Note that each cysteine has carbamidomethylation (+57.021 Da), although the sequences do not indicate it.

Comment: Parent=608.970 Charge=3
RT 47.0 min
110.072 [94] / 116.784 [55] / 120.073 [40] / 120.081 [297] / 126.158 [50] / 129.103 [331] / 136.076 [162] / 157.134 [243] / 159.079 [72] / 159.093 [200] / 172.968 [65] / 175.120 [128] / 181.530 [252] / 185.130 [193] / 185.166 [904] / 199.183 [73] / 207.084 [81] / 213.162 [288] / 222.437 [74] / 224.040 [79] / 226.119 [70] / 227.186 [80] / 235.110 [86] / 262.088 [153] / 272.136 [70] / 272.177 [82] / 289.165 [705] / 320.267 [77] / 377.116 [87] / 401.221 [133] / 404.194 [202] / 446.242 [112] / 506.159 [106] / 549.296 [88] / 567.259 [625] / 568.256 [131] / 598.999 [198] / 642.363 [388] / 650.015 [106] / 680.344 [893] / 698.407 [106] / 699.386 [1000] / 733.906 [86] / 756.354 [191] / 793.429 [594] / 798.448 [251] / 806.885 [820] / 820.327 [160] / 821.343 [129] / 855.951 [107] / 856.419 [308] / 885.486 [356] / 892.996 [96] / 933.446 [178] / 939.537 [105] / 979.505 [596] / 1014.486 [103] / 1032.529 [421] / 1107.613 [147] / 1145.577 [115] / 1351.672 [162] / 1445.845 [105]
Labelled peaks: y_1 +R 175.120; y_2 +N 289.165; y_3 +D 404.194; y_4 +Y 567.259; y_5 +L 680.344; y_6 +I 793.429; y_7 +W 979.505; y_8 +K 1107.613; y_10 +DE 1351.672; y_11^2 +C 756.354; y_12^2 +T 806.885; y_13^2 +V 856.419; b_2 +IV 213.162; b_9 1145.577; y_2-17 272.136; b_8-18 1014.486; a_2 185.166; internal TC 262.088; internal TCD 377.116; internal TCDE 506.159; Y immonium 136.076; W immonium 159.093
Candidate: IVTCDEKWILYDNR
Match confidence: 99%
Elemental formula: C81H125N21O25S; Monoisotopic mass: 1823.8876 Da; Matched intensity: 53%; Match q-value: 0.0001; Protein match: Histone-lysine N-methyltransferase SETMAR (SETMAR, Q53H47); Location: 492-505; Precursor neutral mass: 1823.888 Da

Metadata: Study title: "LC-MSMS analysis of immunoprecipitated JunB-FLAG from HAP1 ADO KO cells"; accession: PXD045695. Taxonomy: Homo sapiens. Recorded for this sample: strain: HAP1; material: cells; genotype: ADO knockout, transfected with JUNB-FLAG plasmid; health: chronic myelogenous leukemia derived cell line; treatment: non-targeting control siRNA; dose: 25 nM siRNA; medium: IMDM; extract: JUNB-FLAG immunoprecipitation (Flag-Trap), Arg-C digest. MS2 spectra: HCD, acquired on Orbitrap Eclipse.